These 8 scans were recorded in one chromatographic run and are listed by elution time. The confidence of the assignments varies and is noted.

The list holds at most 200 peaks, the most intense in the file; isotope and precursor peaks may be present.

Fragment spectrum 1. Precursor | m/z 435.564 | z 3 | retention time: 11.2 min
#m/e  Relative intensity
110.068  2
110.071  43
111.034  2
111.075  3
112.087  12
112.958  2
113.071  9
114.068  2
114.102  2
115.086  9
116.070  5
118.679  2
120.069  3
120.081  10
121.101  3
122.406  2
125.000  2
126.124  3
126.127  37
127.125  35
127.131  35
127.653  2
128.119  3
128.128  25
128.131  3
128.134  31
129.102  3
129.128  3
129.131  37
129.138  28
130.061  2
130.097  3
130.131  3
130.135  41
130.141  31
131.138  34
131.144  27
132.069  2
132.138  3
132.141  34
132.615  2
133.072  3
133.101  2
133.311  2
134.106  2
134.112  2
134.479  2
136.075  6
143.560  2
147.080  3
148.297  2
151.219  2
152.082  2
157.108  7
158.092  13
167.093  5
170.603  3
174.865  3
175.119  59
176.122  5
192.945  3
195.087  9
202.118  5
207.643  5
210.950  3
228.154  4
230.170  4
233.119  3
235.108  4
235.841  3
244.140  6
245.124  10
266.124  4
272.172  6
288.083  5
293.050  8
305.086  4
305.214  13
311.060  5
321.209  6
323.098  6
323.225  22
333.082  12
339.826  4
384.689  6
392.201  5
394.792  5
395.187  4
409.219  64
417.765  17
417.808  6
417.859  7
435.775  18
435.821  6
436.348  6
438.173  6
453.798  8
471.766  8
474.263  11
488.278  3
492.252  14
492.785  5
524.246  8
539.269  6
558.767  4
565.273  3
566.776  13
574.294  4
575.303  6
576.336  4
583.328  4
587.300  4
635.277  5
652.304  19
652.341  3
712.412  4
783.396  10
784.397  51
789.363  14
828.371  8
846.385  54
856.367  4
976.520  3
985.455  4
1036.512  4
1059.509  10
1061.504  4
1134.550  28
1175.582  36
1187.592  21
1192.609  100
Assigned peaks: nothing assigned
Best candidate: none found
Neutral mass: 1303.670 Da

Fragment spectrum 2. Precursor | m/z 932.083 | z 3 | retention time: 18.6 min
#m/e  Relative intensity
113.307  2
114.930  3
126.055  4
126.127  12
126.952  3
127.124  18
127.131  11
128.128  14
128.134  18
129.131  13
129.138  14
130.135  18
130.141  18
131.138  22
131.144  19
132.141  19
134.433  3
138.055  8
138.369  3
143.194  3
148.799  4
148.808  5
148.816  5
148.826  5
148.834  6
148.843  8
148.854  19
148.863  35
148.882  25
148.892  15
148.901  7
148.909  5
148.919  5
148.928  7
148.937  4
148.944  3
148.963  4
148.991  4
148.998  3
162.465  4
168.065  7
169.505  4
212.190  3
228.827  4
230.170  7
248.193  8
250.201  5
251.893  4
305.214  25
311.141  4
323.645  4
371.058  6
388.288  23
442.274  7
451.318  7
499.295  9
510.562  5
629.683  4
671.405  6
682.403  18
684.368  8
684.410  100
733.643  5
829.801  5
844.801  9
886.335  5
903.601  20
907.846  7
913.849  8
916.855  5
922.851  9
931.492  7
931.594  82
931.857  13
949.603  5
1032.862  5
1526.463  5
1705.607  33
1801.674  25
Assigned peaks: nothing assigned
Best candidate: no peptide assigned
Neutral mass: 2793.227 Da

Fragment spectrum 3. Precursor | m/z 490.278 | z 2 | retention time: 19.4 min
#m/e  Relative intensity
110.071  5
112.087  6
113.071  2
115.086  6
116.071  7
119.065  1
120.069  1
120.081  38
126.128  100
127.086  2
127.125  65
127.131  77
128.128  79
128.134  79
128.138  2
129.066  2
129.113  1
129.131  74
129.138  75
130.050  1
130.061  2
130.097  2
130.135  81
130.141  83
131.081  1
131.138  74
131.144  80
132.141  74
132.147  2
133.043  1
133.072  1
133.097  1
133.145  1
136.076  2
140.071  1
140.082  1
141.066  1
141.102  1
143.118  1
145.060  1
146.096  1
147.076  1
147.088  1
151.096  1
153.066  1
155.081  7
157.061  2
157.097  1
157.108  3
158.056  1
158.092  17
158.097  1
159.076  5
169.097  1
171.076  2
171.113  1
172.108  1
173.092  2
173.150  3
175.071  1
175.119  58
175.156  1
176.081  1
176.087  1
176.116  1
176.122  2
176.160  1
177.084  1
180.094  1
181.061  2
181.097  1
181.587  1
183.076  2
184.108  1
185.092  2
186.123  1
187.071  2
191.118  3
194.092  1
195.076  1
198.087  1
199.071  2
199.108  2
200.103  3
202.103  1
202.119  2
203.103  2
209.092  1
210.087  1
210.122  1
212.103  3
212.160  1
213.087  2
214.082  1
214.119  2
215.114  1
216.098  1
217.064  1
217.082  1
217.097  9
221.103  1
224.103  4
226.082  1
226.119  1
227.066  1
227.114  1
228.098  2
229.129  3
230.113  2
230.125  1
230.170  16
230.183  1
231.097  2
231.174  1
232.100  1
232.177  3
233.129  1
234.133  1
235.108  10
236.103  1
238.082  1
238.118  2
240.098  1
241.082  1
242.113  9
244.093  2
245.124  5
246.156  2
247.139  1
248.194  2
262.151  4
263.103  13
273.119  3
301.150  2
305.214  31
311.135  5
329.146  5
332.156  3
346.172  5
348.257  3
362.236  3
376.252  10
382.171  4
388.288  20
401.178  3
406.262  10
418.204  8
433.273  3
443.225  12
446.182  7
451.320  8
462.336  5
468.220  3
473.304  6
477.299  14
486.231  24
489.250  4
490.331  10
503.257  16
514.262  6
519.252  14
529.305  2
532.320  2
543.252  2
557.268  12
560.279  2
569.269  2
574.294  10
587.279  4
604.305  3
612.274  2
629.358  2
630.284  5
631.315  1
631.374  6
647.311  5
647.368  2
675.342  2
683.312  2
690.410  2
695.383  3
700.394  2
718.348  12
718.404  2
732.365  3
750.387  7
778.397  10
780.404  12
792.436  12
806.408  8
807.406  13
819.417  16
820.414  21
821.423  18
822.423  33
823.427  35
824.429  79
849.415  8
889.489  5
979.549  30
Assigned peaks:
112.087  immonium R-17
126.128  tag reporter
127.125  tag reporter
127.131  tag reporter
128.128  tag reporter
128.134  tag reporter
128.138  tag reporter
129.113  immonium R
129.131  tag reporter
129.138  tag reporter
130.135  tag reporter
130.141  tag reporter
131.138  tag reporter
131.144  tag reporter
132.141  tag reporter
132.147  tag reporter
133.145  tag reporter
157.108  y1-18
158.092  y1-17
175.119  y1
245.124  y2-17
262.151  y2
305.214  intact tag
332.156  y3-17
348.257  a1
376.252  b1
477.299  b2
486.231  y5-17
503.257  y5
587.279  y6-17
604.305  y6
631.374  b4
690.410  a5
700.394  b5-18
718.404  b5
979.549  precursor
Best candidate: (tmtpro)-ATPGSSR (possible, 40%)
Neutral mass: 978.541 Da

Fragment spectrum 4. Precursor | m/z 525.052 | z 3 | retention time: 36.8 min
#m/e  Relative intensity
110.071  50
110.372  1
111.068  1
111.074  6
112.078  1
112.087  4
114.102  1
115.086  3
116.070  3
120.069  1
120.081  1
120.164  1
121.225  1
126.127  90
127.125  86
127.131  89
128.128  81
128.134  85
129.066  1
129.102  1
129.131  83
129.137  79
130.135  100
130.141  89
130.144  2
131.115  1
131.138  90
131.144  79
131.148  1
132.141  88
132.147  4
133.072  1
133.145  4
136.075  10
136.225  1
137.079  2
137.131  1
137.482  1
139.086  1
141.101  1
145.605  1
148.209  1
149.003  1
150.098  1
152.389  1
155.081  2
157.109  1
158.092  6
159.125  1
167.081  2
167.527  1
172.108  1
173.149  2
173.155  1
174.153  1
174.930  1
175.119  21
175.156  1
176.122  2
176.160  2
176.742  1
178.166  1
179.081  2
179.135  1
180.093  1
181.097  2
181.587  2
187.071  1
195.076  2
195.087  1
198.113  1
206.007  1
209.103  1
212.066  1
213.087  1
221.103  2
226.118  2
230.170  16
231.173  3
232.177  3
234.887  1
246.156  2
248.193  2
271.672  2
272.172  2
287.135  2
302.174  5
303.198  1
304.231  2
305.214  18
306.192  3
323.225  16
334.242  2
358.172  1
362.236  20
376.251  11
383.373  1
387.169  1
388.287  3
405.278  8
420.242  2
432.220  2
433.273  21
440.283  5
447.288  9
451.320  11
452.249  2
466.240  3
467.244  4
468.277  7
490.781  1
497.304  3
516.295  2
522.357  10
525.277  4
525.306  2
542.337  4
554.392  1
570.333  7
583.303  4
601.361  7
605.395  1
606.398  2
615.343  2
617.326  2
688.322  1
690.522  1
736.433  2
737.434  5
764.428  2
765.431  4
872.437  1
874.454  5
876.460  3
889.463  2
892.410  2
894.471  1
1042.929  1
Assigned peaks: nothing assigned
Best candidate: none found
Neutral mass: 1572.134 Da

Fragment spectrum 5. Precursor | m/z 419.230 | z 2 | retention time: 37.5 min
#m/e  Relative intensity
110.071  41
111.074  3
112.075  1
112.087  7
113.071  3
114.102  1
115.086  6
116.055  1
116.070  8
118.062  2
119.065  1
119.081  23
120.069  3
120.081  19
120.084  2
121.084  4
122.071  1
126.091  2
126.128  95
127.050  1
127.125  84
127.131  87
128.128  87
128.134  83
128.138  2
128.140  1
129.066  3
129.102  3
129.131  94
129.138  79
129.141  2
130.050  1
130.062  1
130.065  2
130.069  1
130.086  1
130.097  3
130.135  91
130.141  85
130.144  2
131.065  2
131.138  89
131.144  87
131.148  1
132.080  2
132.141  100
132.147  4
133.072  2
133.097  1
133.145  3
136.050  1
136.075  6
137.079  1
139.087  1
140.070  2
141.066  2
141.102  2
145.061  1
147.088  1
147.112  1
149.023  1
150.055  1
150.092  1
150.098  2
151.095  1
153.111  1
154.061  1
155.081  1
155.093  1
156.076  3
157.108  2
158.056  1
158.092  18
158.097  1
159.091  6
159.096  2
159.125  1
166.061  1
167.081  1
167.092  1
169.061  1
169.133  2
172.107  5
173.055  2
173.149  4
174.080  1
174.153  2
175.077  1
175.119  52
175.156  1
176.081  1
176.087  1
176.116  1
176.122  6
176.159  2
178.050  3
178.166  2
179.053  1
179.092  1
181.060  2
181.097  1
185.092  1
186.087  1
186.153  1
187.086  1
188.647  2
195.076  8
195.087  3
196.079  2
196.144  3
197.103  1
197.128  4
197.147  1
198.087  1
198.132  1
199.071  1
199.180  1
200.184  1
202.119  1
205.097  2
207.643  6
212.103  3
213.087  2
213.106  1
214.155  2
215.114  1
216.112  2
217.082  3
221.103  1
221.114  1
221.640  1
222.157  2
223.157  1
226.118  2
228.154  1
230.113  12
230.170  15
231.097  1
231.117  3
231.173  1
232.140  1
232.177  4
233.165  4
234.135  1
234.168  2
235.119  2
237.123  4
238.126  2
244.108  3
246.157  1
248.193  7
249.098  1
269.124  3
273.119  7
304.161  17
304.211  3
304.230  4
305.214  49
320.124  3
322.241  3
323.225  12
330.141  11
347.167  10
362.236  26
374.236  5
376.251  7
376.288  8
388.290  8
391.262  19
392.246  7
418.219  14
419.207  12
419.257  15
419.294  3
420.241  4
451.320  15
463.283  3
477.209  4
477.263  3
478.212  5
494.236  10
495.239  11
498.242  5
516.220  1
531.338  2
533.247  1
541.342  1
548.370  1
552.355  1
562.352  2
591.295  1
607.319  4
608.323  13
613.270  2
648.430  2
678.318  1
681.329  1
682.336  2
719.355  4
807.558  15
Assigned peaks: nothing assigned
Best candidate: unidentified
Neutral mass: 836.445 Da

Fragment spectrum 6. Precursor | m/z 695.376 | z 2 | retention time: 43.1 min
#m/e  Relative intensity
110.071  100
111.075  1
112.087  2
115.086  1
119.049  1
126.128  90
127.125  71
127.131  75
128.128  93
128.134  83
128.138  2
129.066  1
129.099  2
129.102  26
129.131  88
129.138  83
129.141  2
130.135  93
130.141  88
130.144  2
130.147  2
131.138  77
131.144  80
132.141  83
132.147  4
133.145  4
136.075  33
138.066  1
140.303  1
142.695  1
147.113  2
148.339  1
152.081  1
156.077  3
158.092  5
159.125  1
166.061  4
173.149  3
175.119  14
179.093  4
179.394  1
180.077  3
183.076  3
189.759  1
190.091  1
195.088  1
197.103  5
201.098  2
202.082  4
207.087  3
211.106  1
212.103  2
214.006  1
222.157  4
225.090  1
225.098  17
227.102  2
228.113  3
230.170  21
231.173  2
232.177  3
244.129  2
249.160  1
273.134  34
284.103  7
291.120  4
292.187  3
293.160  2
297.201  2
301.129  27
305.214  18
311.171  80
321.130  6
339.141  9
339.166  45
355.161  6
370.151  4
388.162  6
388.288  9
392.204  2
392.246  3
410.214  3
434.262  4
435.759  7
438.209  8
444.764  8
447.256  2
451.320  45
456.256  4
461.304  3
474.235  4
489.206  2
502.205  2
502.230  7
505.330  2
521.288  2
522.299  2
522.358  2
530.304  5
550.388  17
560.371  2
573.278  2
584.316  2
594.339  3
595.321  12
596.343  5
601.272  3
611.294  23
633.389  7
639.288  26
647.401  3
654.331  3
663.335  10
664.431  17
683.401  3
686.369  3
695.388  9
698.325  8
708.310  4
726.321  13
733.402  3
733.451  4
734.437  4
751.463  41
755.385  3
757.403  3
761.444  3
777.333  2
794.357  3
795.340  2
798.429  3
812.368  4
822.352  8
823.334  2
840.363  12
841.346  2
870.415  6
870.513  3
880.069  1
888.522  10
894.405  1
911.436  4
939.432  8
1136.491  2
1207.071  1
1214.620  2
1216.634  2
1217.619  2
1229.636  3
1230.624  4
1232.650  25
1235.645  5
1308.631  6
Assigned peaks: nothing assigned
Best candidate: no peptide assigned
Neutral mass: 1388.737 Da

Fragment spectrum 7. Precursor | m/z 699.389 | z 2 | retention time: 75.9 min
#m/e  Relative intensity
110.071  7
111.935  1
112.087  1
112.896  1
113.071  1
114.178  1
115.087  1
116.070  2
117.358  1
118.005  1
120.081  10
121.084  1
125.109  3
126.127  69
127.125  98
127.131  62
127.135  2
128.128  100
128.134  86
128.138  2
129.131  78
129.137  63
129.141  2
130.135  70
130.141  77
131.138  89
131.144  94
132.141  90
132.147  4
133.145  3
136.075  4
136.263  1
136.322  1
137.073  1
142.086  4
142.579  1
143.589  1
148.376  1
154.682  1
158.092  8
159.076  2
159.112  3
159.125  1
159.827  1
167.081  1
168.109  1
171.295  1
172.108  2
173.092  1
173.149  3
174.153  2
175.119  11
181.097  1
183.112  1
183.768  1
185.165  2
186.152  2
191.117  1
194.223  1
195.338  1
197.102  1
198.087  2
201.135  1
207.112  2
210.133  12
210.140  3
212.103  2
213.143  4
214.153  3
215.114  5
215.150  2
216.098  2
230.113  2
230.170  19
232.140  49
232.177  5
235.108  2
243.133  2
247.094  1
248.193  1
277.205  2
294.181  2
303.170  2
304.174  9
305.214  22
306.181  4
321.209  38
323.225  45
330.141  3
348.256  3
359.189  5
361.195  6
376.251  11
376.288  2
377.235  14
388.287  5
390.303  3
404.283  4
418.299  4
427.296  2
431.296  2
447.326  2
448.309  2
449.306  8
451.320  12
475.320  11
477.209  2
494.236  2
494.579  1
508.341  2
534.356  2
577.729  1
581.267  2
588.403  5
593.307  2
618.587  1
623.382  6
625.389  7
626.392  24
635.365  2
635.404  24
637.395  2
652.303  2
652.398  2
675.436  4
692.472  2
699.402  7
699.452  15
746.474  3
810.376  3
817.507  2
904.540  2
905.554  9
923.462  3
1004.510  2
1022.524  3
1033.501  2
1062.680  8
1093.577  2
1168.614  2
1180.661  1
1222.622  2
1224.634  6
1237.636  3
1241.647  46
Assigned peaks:
112.087  immonium R-17
126.127  tag reporter
127.125  tag reporter
127.131  tag reporter
127.135  tag reporter
128.128  tag reporter
128.134  tag reporter
128.138  tag reporter
129.131  tag reporter
129.137  tag reporter
129.141  tag reporter
130.135  tag reporter
130.141  tag reporter
131.138  tag reporter
131.144  tag reporter
132.141  tag reporter
132.147  tag reporter
133.145  tag reporter
158.092  y1-17
175.119  y1
305.214  intact tag
348.256  a1
376.251  b1
447.326  a2
475.320  b2
581.267  y5
652.303  y6
675.436  b4
746.474  b5
817.507  b6
923.462  y9
1004.510  y10-18
1022.524  y10
Best candidate: (tmtpro)-AVVTAATMSSR (possible, 55%)
Neutral mass: 1396.763 Da

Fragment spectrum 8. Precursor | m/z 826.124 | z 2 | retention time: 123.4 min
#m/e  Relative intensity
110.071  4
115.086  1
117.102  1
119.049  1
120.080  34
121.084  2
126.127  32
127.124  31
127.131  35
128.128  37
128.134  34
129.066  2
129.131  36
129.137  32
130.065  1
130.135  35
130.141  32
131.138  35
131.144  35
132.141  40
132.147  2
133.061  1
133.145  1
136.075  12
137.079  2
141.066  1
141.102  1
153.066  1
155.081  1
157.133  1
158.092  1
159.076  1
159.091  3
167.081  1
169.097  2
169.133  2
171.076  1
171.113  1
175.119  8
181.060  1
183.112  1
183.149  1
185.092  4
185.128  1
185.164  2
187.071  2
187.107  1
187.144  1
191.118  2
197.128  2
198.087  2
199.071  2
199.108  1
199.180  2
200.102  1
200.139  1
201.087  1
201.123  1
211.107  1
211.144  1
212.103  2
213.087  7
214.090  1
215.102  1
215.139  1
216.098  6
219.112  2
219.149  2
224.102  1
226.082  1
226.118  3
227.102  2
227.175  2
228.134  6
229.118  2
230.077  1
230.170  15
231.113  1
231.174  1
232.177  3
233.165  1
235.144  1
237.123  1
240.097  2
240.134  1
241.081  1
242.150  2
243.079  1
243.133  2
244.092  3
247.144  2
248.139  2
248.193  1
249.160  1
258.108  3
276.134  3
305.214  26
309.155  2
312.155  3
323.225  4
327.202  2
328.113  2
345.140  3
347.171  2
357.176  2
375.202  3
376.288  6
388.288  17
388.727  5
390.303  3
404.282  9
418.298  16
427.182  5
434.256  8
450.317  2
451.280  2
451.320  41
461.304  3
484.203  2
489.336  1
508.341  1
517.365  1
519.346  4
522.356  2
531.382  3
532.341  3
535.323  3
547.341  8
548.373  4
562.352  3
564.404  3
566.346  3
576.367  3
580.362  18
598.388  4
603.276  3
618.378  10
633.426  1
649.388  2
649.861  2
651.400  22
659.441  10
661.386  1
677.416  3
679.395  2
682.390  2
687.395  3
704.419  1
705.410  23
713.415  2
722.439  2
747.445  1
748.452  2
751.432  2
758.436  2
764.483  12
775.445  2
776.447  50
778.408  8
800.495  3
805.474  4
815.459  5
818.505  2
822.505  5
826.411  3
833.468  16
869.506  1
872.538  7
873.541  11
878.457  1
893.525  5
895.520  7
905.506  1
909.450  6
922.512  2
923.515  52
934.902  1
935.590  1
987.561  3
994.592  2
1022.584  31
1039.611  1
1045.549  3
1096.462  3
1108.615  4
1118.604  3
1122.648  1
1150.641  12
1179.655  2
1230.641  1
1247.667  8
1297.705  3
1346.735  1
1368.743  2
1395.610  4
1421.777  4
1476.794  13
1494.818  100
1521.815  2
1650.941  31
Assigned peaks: nothing assigned
Best candidate: none found
Neutral mass: 1650.233 Da
Seems to contain ions of: (tmtpro)-ITGEAFVQFASQELAEK(tmtpro) [z=3] - y1 451.320, b2 519.346, b3 576.367, y2 580.362, y3 651.400, b4 705.410, y4 764.483, b5 776.447, y5 893.525, b6 923.515, b7 1022.584, y7 1108.615, b8 1150.641, y8 1179.655, b9 1297.705, b10 1368.743

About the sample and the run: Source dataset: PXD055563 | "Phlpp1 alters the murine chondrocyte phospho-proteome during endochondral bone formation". The sample was obtained from Mus musculus. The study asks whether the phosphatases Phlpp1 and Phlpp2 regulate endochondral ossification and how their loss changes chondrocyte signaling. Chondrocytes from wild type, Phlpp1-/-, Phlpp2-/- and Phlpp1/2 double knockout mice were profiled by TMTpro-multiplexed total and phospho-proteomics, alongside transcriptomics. Recorded for this sample: material: chondrocytes; extract: total protein (unenriched); fraction: 08. The proteins had been digested by trypsin. What were the spectra measured on? Orbitrap Fusion Lumos.